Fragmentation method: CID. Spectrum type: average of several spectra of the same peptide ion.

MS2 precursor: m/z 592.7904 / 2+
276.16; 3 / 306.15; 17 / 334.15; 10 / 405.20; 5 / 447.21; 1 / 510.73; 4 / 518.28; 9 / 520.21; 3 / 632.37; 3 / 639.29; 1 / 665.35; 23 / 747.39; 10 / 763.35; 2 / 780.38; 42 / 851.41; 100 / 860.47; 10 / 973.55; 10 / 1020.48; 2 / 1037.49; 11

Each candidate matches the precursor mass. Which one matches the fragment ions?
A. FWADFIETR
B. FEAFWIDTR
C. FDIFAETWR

(A)
Matched b and y ions stand at 7 for A, 2 for B and 2 for C.

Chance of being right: 99%
Assignments: 276.16 = y2; 306.15 = a2; 334.15 = b2; 447.21 = internal ADFI; 510.73 = y8-NH3(2+); 518.28 = y4; 520.21 = b4; 665.35 = y5; 763.35 = y6-NH3; 851.41 = y7; 1020.48 = y8-NH3; 1037.49 = y8